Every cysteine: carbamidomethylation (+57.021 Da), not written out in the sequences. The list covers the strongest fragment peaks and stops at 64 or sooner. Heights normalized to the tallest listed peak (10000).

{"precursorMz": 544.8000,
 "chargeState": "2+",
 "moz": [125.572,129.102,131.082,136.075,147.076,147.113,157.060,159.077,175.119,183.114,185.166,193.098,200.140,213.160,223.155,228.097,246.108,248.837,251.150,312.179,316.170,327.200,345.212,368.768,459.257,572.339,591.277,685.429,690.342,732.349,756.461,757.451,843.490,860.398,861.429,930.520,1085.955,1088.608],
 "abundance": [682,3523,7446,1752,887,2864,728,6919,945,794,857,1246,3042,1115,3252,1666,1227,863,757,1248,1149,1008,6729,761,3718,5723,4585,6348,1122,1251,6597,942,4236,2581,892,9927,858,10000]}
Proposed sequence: SASSALLNPTK
Conf.: almost certain, 99%
Modified residues: none; Calculated monoisotopic mass: 1087.5873 Da; Explained intensity: 62%; Observed mass: 1087.585 Da; Order not shown by the fragments: S1-A2, P9-T10
Fragment assignments:
mz,ion
129.102,y1-18
131.082,a2
147.113,y1
159.077,b2
228.097,b3-18
246.108,b3
327.200,y3-18
345.212,y3
459.257,y4
572.339,y5
685.429,y6
756.461,y7
843.490,y8
930.520,y9

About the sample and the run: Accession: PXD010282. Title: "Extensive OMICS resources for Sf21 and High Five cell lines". Species in the dataset: Spodoptera frugiperda and Trichoplusia ni. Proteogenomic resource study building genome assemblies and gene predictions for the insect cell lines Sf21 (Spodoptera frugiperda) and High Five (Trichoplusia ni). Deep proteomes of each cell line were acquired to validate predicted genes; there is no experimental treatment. Sample details: strain: High Five; material: cells; extract: tryptic peptides, high pH reversed-phase prefractionated; method: MaxQuant Andromeda peak list, HCD FTMS. Proteins were proteolysed with trypsin. Note that fragments of known charge are reported as if singly charged.